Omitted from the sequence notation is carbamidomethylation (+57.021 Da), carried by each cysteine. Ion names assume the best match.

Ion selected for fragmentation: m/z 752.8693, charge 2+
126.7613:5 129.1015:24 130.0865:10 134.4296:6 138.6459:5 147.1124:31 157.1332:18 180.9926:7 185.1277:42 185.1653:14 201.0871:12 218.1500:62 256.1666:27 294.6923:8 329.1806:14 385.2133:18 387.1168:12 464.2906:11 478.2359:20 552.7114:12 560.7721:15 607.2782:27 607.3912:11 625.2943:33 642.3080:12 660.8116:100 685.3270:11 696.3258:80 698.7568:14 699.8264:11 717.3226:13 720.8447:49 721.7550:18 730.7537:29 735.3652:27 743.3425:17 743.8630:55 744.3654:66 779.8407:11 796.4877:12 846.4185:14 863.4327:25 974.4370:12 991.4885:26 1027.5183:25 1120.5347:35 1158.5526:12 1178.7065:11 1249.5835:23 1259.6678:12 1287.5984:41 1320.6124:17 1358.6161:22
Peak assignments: {"y1-H2O": 129.10, "y1-NH3": 130.09, "y1": 147.11, "a2": 157.13, "b2": 185.13, "internal AE": 201.09, "y2": 218.15, "b3": 256.17, "y3-H2O": 329.18, "b4": 385.21, "y4": 478.24, "y9 2+": 560.77, "y5": 607.28, "y10 2+": 625.29, "b6": 642.31, "y11 2+": 660.81, "y12 2+": 696.33, "y6": 735.37, "p-H2O 2+": 743.86, "p-NH3 2+": 744.37, "y7-NH3": 846.42, "y7": 863.43, "y8": 991.49, "b9": 1027.52, "y9": 1120.53, "b10": 1158.55, "y10": 1249.58, "b11": 1287.60, "y11": 1320.61, "b12": 1358.62}
First choice: LAAEEQQKEMEAK (prob. 99%)
Modifications: none
Formula: C62H105N17O24S
Calculated monoisotopic mass: 1503.7239 Da
Precursor error: +0.1 ppm
Bonds covered: 12 of 12
Measured neutral mass: 1503.724 Da

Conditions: Conditions of this sample: run type: standard. Acquired with HCD fragmentation. Origin: chemical peptide synthesis.